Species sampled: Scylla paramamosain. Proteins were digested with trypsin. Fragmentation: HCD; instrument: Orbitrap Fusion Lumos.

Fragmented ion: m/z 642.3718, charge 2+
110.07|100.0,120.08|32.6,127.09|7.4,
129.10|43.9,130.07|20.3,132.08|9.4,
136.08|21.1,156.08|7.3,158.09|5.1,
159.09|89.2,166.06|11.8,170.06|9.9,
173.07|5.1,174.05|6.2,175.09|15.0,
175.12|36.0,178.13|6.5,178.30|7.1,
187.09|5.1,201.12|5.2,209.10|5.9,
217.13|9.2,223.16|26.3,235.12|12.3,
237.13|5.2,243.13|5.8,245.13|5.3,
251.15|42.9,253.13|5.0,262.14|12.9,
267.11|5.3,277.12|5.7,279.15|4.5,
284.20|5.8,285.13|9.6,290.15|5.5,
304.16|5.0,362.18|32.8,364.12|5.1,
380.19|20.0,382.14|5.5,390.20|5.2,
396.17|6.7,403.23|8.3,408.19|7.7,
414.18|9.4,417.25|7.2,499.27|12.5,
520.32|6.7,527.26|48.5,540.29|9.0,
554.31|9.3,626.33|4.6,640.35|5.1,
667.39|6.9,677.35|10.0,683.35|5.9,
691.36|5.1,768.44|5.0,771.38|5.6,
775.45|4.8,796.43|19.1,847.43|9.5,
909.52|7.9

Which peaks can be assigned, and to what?
m/z 110.07: imm. H
m/z 527.26: int HFEL
m/z 120.08: imm. F
m/z 796.43: b7
m/z 262.14: y2
m/z 414.18: int HFE
m/z 909.52: b8
m/z 667.39: b6
m/z 520.32: b5
m/z 396.17: int HFE-18
m/z 284.20: b3
m/z 390.20: int FEL
m/z 768.44: a7

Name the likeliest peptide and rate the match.
* LGLVHFELLKD (confidence 0.98)

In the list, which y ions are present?
y2.